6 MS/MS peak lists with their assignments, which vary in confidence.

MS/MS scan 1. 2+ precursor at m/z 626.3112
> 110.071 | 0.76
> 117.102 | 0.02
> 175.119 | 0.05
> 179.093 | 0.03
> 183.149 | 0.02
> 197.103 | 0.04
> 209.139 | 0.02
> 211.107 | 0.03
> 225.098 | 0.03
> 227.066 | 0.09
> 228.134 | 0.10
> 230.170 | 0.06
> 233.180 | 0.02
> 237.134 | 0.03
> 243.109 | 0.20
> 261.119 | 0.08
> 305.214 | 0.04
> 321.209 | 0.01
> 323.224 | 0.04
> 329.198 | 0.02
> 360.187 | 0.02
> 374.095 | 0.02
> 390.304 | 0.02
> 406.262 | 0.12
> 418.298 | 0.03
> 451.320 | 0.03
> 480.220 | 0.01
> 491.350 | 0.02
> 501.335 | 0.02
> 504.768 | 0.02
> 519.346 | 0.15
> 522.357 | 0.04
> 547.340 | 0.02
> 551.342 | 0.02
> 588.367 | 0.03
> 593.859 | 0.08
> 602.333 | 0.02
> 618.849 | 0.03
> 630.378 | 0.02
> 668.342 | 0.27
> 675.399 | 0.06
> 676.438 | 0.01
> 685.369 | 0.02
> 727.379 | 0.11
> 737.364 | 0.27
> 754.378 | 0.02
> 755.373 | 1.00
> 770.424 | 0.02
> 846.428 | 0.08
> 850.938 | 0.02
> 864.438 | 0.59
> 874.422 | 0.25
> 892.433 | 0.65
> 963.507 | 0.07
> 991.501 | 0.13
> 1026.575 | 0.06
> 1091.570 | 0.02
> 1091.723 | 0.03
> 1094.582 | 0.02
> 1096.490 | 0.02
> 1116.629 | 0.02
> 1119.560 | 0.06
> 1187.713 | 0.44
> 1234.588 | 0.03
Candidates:
1. [+304.2071]-TIC[+45.9877]SHVQN (prob. 0.90)
Explained peaks:
> 110.071 | 0.76 (immonium H)
> 117.102 | 0.02 (?)
> 175.119 | 0.05 (?)
> 179.093 | 0.03 (?)
> 183.149 | 0.02 (?)
> 197.103 | 0.04 (int(SH-CO))
> 209.139 | 0.02 (int(HV-CO))
> 211.107 | 0.03 (?)
> 225.098 | 0.03 (int(SH))
> 227.066 | 0.09 (?)
> 228.134 | 0.10 (int(VQ))
> 230.170 | 0.06 (?)
> 233.180 | 0.02 (?)
> 237.134 | 0.03 (int(HV))
> 243.109 | 0.20 (y2-H2O)
> 261.119 | 0.08 (y2)
> 305.214 | 0.04 (whole tag)
> 321.209 | 0.01 (?)
> 323.224 | 0.04 (?)
> 329.198 | 0.02 (?)
> 360.187 | 0.02 (y3)
> 374.095 | 0.02 (int(C[+45.9877]SH))
> 390.304 | 0.02 (?)
> 406.262 | 0.12 (b1)
> 418.298 | 0.03 (?)
> 451.320 | 0.03 (?)
> 480.220 | 0.01 (y4-NH3)
> 491.350 | 0.02 (a2)
> 501.335 | 0.02 (b2-H2O)
> 504.768 | 0.02 (?)
> 519.346 | 0.15 (b2)
> 522.357 | 0.04 (?)
> 547.340 | 0.02 (?)
> 551.342 | 0.02 (?)
> 588.367 | 0.03 (?)
> 593.859 | 0.08 (?)
> 602.333 | 0.02 (?)
> 618.849 | 0.03 (?)
> 630.378 | 0.02 (?)
> 668.342 | 0.27 (b3)
> 675.399 | 0.06 (?)
> 676.438 | 0.01 (?)
> 685.369 | 0.02 (?)
> 727.379 | 0.11 (a4)
> 737.364 | 0.27 (b4-H2O)
> 754.378 | 0.02 (?)
> 755.373 | 1.00 (b4)
> 770.424 | 0.02 (?)
> 846.428 | 0.08 (?)
> 850.938 | 0.02 (?)
> 864.438 | 0.59 (a5)
> 874.422 | 0.25 (b5-H2O)
> 892.433 | 0.65 (b5)
> 963.507 | 0.07 (a6)
> 991.501 | 0.13 (b6)
> 1026.575 | 0.06 (?)
> 1091.570 | 0.02 (a7)
> 1091.723 | 0.03 (?)
> 1094.582 | 0.02 (?)
> 1096.490 | 0.02 (?)
> 1116.629 | 0.02 (?)
> 1119.560 | 0.06 (b7)
> 1187.713 | 0.44 (?)
> 1234.588 | 0.03 (?)

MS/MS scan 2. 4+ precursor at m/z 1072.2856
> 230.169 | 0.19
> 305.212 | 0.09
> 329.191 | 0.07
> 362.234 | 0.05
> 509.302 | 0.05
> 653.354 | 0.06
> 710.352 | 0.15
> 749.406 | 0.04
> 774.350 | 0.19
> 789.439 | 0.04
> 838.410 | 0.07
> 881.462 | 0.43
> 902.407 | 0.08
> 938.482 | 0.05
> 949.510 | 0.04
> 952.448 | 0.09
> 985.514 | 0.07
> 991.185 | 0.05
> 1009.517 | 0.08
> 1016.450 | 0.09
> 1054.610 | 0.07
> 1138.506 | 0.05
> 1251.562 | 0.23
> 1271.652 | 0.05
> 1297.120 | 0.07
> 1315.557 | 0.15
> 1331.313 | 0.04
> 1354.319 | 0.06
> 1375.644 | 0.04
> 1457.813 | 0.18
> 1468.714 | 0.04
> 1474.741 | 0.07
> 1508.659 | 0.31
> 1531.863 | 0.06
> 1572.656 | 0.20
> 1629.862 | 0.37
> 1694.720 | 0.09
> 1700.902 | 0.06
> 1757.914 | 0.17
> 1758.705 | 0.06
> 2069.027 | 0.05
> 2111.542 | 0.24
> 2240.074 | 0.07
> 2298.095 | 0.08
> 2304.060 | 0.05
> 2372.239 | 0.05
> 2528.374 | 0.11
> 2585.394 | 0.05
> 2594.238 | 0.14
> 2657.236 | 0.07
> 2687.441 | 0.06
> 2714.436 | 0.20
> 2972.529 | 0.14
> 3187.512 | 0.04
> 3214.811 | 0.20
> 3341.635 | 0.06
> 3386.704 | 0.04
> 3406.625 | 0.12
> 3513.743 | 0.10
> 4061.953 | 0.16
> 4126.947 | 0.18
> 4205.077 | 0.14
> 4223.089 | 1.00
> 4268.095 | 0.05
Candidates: unassigned

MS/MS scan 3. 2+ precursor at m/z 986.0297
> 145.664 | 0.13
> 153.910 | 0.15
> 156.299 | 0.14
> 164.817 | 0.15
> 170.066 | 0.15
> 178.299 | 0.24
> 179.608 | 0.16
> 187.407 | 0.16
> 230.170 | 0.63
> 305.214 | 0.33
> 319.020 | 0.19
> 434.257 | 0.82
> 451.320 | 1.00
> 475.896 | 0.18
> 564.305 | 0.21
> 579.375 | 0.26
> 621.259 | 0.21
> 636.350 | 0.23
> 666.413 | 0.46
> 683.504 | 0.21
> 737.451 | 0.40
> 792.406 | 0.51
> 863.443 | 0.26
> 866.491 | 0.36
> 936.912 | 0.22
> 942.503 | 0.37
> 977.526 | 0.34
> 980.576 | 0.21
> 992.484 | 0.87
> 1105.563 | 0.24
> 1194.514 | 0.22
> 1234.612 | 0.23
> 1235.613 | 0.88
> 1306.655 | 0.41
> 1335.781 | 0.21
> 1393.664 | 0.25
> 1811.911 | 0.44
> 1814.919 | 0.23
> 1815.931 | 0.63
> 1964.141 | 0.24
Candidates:
1. [+304.2071]-EETQAELEASQK[+304.2071] (prob. 0.99)
Formula: C71[13C]14H141N17[15N]4O31
Mass error: -0.3 ppm
Organism: Mus musculus
Order not fixed by the main ion series: E2-Q4
Explained peaks:
> 145.664 | 0.13 (?)
> 153.910 | 0.15 (?)
> 156.299 | 0.14 (?)
> 164.817 | 0.15 (?)
> 170.066 | 0.15 (?)
> 178.299 | 0.24 (?)
> 179.608 | 0.16 (?)
> 187.407 | 0.16 (?)
> 230.170 | 0.63 (?)
> 305.214 | 0.33 (whole tag)
> 319.020 | 0.19 (?)
> 434.257 | 0.82 (b1)
> 451.320 | 1.00 (y1)
> 475.896 | 0.18 (?)
> 564.305 | 0.21 (?)
> 579.375 | 0.26 (y2)
> 621.259 | 0.21 (?)
> 636.350 | 0.23 (a3)
> 666.413 | 0.46 (y3)
> 683.504 | 0.21 (?)
> 737.451 | 0.40 (y4)
> 792.406 | 0.51 (b4)
> 863.443 | 0.26 (b5)
> 866.491 | 0.36 (y5)
> 936.912 | 0.22 (?)
> 942.503 | 0.37 (?)
> 977.526 | 0.34 (?)
> 980.576 | 0.21 (?)
> 992.484 | 0.87 (b6)
> 1105.563 | 0.24 (b7)
> 1194.514 | 0.22 (?)
> 1234.612 | 0.23 (b8)
> 1235.613 | 0.88 (?)
> 1306.655 | 0.41 (?)
> 1335.781 | 0.21 (?)
> 1393.664 | 0.25 (?)
> 1811.911 | 0.44 (?)
> 1814.919 | 0.23 (?)
> 1815.931 | 0.63 (?)
> 1964.141 | 0.24 (?)

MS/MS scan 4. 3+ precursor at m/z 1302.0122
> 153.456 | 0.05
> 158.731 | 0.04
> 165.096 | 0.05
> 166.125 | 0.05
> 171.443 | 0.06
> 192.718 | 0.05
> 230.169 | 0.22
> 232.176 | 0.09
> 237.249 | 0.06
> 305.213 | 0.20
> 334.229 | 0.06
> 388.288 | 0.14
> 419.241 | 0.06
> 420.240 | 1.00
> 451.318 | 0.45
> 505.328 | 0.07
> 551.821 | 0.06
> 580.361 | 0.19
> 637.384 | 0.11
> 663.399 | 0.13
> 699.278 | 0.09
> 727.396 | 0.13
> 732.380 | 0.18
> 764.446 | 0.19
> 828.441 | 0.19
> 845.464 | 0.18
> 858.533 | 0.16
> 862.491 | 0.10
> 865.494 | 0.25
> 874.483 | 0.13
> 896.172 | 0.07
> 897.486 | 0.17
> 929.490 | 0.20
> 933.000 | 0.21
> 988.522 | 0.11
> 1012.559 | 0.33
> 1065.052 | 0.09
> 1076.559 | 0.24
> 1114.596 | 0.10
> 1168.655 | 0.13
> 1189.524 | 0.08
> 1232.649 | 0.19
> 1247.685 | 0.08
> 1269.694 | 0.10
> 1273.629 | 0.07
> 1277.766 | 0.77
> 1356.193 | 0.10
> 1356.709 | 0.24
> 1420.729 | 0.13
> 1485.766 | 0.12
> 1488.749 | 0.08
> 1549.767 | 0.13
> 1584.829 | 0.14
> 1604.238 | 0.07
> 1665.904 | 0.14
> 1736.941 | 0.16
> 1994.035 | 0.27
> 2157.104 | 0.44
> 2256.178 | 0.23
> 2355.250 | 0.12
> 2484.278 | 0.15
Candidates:
1. [+304.2071]-DPTNIK[+304.2071]W[+15.9949]GEAGAEYVVESTGVFTTM[+15.9949]EK[+304.2071] (prob. 0.70)
Explained peaks:
> 153.456 | 0.05 (?)
> 158.731 | 0.04 (?)
> 165.096 | 0.05 (?)
> 166.125 | 0.05 (?)
> 171.443 | 0.06 (?)
> 192.718 | 0.05 (?)
> 230.169 | 0.22 (?)
> 232.176 | 0.09 (?)
> 237.249 | 0.06 (?)
> 305.213 | 0.20 (whole tag)
> 334.229 | 0.06 (?)
> 388.288 | 0.14 (?)
> 419.241 | 0.06 (?)
> 420.240 | 1.00 (b1)
> 451.318 | 0.45 (y1)
> 505.328 | 0.07 (?)
> 551.821 | 0.06 (?)
> 580.361 | 0.19 (y2)
> 637.384 | 0.11 (?)
> 663.399 | 0.13 (y3-CH4SO)
> 699.278 | 0.09 (?)
> 727.396 | 0.13 (y3)
> 732.380 | 0.18 (b4)
> 764.446 | 0.19 (y4-CH4SO)
> 828.441 | 0.19 (y4)
> 845.464 | 0.18 (b5)
> 858.533 | 0.16 (int(PTNIK[+304.2071]))
> 862.491 | 0.10 (?)
> 865.494 | 0.25 (y5-CH4SO)
> 874.483 | 0.13 (?)
> 896.172 | 0.07 (?)
> 897.486 | 0.17 (b11 2+)
> 929.490 | 0.20 (y5)
> 933.000 | 0.21 (b12 2+)
> 988.522 | 0.11 (b13-H2O 2+)
> 1012.559 | 0.33 (y6-CH4SO)
> 1065.052 | 0.09 (?)
> 1076.559 | 0.24 (y6)
> 1114.596 | 0.10 (?)
> 1168.655 | 0.13 (y8-CH4SO)
> 1189.524 | 0.08 (?)
> 1232.649 | 0.19 (y8)
> 1247.685 | 0.08 (?)
> 1269.694 | 0.10 (y9-CH4SO)
> 1273.629 | 0.07 (?)
> 1277.766 | 0.77 (b6)
> 1356.193 | 0.10 (b20-H2O 2+)
> 1356.709 | 0.24 (?)
> 1420.729 | 0.13 (y10)
> 1485.766 | 0.12 (y11-CH4SO)
> 1488.749 | 0.08 (?)
> 1549.767 | 0.13 (y11)
> 1584.829 | 0.14 (y12-CH4SO)
> 1604.238 | 0.07 (?)
> 1665.904 | 0.14 (b9)
> 1736.941 | 0.16 (b10)
> 1994.035 | 0.27 (b13)
> 2157.104 | 0.44 (b14)
> 2256.178 | 0.23 (b15)
> 2355.250 | 0.12 (b16)
> 2484.278 | 0.15 (b17)

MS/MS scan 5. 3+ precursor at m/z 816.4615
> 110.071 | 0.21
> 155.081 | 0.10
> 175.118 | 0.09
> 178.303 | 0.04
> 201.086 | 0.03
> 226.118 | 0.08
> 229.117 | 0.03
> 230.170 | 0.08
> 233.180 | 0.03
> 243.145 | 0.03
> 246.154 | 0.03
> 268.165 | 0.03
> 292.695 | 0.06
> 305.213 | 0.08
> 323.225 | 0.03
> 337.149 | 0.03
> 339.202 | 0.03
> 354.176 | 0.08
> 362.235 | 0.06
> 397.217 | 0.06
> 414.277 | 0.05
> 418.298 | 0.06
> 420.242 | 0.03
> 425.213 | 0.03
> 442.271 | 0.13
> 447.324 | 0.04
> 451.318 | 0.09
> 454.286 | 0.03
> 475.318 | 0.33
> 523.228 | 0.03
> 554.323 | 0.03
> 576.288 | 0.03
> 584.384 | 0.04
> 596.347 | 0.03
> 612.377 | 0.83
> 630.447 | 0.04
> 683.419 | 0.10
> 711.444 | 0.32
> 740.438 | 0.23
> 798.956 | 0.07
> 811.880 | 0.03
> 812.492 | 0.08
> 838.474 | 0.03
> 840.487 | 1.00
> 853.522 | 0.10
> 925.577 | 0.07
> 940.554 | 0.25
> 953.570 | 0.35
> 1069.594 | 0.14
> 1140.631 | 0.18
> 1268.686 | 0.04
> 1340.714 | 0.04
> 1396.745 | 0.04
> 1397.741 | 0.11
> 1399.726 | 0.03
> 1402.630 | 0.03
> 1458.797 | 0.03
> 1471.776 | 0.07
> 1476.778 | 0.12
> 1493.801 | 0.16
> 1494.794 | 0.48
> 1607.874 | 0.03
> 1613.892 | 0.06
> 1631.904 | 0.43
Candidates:
1. [+304.2071]-GIHVEIPGAQAESLGPLQVAR selected as M+1 (prob. 0.80)
2. [+304.2071]-GIHVEIPGAQ[+0.9840]AESLGPLQVAR (prob. 0.10)
Explained peaks under the best match:
> 110.071 | 0.21 (immonium H)
> 155.081 | 0.10 (int(PG))
> 175.118 | 0.09 (y1)
> 178.303 | 0.04 (?)
> 201.086 | 0.03 (int(AE))
> 226.118 | 0.08 (int(PGA))
> 229.117 | 0.03 (int(VE))
> 230.170 | 0.08 (?)
> 233.180 | 0.03 (?)
> 243.145 | 0.03 (?)
> 246.154 | 0.03 (y2)
> 268.165 | 0.03 (int(IPG))
> 292.695 | 0.06 (?)
> 305.213 | 0.08 (whole tag)
> 323.225 | 0.03 (?)
> 337.149 | 0.03 (?)
> 339.202 | 0.03 (int(PLQ))
> 354.176 | 0.08 (int(PGAQ))
> 362.235 | 0.06 (b1)
> 397.217 | 0.06 (?)
> 414.277 | 0.05 (?)
> 418.298 | 0.06 (?)
> 420.242 | 0.03 (?)
> 425.213 | 0.03 (int(PGAQA))
> 442.271 | 0.13 (?)
> 447.324 | 0.04 (a2)
> 451.318 | 0.09 (?)
> 454.286 | 0.03 (?)
> 475.318 | 0.33 (b2)
> 523.228 | 0.03 (?)
> 554.323 | 0.03 (b8 2+)
> 576.288 | 0.03 (?)
> 584.384 | 0.04 (a3)
> 596.347 | 0.03 (?)
> 612.377 | 0.83 (b3)
> 630.447 | 0.04 (?)
> 683.419 | 0.10 (y6)
> 711.444 | 0.32 (b4)
> 740.438 | 0.23 (y7)
> 798.956 | 0.07 (?)
> 811.880 | 0.03 (?)
> 812.492 | 0.08 (a5)
> 838.474 | 0.03 (?)
> 840.487 | 1.00 (b5)
> 853.522 | 0.10 (y8)
> 925.577 | 0.07 (a6)
> 940.554 | 0.25 (y9)
> 953.570 | 0.35 (b6)
> 1069.594 | 0.14 (y10)
> 1140.631 | 0.18 (y11)
> 1268.686 | 0.04 (y12)
> 1340.714 | 0.04 (?)
> 1396.745 | 0.04 (y14)
> 1397.741 | 0.11 (y14 iso1)
> 1399.726 | 0.03 (?)
> 1402.630 | 0.03 (?)
> 1458.797 | 0.03 (?)
> 1471.776 | 0.07 (?)
> 1476.778 | 0.12 (y15-NH3)
> 1493.801 | 0.16 (y15)
> 1494.794 | 0.48 (y15 iso1)
> 1607.874 | 0.03 (?)
> 1613.892 | 0.06 (?)
> 1631.904 | 0.43 (?)

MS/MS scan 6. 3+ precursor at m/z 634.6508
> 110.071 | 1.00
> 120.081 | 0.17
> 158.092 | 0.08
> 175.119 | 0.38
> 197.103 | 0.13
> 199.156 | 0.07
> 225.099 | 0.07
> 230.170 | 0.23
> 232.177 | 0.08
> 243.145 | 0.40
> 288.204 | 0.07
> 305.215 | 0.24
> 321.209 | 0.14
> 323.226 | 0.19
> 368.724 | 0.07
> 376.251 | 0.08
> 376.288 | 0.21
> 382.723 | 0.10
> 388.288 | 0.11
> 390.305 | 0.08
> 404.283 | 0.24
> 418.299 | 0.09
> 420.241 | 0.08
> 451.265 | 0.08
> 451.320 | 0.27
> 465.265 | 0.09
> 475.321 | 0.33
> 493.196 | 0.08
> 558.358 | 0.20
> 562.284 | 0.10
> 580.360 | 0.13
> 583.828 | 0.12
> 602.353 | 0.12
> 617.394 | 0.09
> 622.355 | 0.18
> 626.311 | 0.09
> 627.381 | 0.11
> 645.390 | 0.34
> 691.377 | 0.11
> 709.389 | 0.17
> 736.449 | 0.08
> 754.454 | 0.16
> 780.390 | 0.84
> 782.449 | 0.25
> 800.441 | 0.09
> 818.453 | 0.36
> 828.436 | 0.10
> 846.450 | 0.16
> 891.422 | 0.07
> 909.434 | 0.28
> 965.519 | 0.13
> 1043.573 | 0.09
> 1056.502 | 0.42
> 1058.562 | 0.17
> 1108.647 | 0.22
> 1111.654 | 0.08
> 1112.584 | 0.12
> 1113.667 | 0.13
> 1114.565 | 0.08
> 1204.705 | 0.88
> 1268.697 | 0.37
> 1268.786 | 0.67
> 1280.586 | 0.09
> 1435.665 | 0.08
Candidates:
1. [+304.2071]-VAM[+15.9949]SHFEP[+15.9949]SEYIR (prob. 0.70)
Explained peaks:
> 110.071 | 1.00 (immonium H)
> 120.081 | 0.17 (immonium F)
> 158.092 | 0.08 (y1-NH3)
> 175.119 | 0.38 (y1)
> 197.103 | 0.13 (?)
> 199.156 | 0.07 (?)
> 225.099 | 0.07 (?)
> 230.170 | 0.23 (?)
> 232.177 | 0.08 (?)
> 243.145 | 0.40 (?)
> 288.204 | 0.07 (y2)
> 305.215 | 0.24 (whole tag)
> 321.209 | 0.14 (?)
> 323.226 | 0.19 (?)
> 368.724 | 0.07 (?)
> 376.251 | 0.08 (?)
> 376.288 | 0.21 (a1)
> 382.723 | 0.10 (?)
> 388.288 | 0.11 (?)
> 390.305 | 0.08 (?)
> 404.283 | 0.24 (b1)
> 418.299 | 0.09 (?)
> 420.241 | 0.08 (?)
> 451.265 | 0.08 (y3)
> 451.320 | 0.27 (?)
> 465.265 | 0.09 (?)
> 475.321 | 0.33 (b2)
> 493.196 | 0.08 (int(P[+15.9949]SEY))
> 558.358 | 0.20 (b3-CH4SO)
> 562.284 | 0.10 (?)
> 580.360 | 0.13 (?)
> 583.828 | 0.12 (?)
> 602.353 | 0.12 (?)
> 617.394 | 0.09 (?)
> 622.355 | 0.18 (b3)
> 626.311 | 0.09 (?)
> 627.381 | 0.11 (?)
> 645.390 | 0.34 (b4-CH4SO)
> 691.377 | 0.11 (b4-H2O)
> 709.389 | 0.17 (b4)
> 736.449 | 0.08 (?)
> 754.454 | 0.16 (?)
> 780.390 | 0.84 (y6)
> 782.449 | 0.25 (b5-CH4SO)
> 800.441 | 0.09 (?)
> 818.453 | 0.36 (a5)
> 828.436 | 0.10 (b5-H2O)
> 846.450 | 0.16 (b5)
> 891.422 | 0.07 (y7-H2O)
> 909.434 | 0.28 (y7)
> 965.519 | 0.13 (?)
> 1043.573 | 0.09 (?)
> 1056.502 | 0.42 (y8)
> 1058.562 | 0.17 (b7-CH4SO)
> 1108.647 | 0.22 (?)
> 1111.654 | 0.08 (?)
> 1112.584 | 0.12 (?)
> 1113.667 | 0.13 (?)
> 1114.565 | 0.08 (?)
> 1204.705 | 0.88 (?)
> 1268.697 | 0.37 (?)
> 1268.786 | 0.67 (?)
> 1280.586 | 0.09 (y10)
> 1435.665 | 0.08 (?)

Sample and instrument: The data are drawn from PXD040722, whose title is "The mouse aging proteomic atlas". The sample originates from Mus musculus. Peptides were produced with trypsin as the protease. Spectra were acquired on Orbitrap Fusion Lumos.